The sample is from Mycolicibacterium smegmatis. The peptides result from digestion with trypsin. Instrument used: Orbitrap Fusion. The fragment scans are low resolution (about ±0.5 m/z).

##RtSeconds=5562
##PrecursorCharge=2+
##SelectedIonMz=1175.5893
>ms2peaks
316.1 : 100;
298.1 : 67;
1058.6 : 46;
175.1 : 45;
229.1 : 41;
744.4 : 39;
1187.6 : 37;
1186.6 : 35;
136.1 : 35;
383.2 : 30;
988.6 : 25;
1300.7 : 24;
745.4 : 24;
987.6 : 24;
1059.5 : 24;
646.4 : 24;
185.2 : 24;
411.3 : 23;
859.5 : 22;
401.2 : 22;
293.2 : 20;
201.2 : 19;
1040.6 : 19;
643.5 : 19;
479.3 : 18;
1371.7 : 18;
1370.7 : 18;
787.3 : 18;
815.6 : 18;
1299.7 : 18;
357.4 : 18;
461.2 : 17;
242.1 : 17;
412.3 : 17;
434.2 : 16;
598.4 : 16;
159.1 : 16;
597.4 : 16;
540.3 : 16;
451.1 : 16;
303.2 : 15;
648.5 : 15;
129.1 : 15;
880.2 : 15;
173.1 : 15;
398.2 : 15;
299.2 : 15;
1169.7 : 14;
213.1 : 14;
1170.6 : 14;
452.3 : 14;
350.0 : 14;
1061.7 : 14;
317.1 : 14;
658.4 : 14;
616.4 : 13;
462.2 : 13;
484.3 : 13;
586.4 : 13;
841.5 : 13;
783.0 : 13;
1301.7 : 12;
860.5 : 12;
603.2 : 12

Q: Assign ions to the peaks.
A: 303.2 [y2 +RK] | 597.4 [y4 +FF] | 744.4 [y5 +F] | 859.5 [y6 +D] | 987.6 [y7 +Q] | 1058.6 [y8 +A] | 1186.6 [y9 +Q] | 1299.7 [y10 +I] | 1370.7 [y11 +A] | 815.6 [y14++ +GTT] | 880.2 [y15++ +E] | 1061.7 [y18++ +SLY] | 229.1 [b2 +ID] | 316.1 [b3 +S] | 129.1 [y1-H2O] | 841.5 [y6-H2O] | 1040.6 [y8-H2O] | 298.1 [b3-H2O] | 411.3 [b4-H2O] | 201.2 [a2] | 401.2 [a4] | 136.1 [imm(Y)] | 745.4 [y5 M+1] | 860.5 [y6 M+1] | 1059.5 [y8 M+1] | 1371.7 [y11 M+1]

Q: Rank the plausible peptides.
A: {"IDSLYEGTTAIQAQDFFFRK": "confident"}

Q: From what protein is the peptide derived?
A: Broad-specificity linear acyl-CoA dehydrogenase FadE5 (fadE5, Q3L887), residues 442 to 461.

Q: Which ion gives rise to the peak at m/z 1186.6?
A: m/z 1186.6 is identified as y9, representing the last 9 residues (QAQDFFFRK), charge 1+.

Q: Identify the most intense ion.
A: mz=316.1; ion=b3; description=the first 3 residues (IDS), charge 1+

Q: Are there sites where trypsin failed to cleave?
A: Number missed: 1, directly after R19.